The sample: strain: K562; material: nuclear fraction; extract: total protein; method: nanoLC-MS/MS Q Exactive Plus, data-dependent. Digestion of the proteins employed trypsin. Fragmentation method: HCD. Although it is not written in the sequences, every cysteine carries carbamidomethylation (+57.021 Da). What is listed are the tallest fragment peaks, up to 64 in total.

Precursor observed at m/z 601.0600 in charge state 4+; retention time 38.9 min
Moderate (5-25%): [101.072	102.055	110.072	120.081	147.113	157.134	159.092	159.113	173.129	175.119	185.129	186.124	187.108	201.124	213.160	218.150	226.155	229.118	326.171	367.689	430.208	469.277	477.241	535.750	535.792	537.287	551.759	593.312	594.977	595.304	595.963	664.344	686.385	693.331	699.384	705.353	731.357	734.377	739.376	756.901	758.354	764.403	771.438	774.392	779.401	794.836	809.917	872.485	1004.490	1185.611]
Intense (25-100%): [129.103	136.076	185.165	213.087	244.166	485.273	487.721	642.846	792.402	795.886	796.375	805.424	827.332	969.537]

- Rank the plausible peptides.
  {"VSYRASQPDLVDTPTSSKPQPK": 0.90}

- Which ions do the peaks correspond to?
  {"y1-H2O": 129.10, "b7": 792.40, "y9 2+": 485.27, "y2": 244.17, "y9": 969.54, "imm. Y": 136.08, "y12 2+": 642.85, "y15 2+": 805.42, "y15 3+": 537.29, "y11 2+": 593.31, "y10 2+": 535.79, "y13 2+": 699.38, "y4": 469.28, "y1": 147.11, "b2": 187.11, "a2": 159.11, "int(PDL)": 326.17, "imm. Q": 101.07, "b9": 1004.49, "y11": 1185.61, "b6": 664.34, "y14 2+": 756.90, "b7-H2O": 774.39, "y2-H2O": 226.16, "y7": 771.44, "a7": 764.40, "y8": 872.49}

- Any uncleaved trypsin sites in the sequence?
  Missed sites: 1, after R4.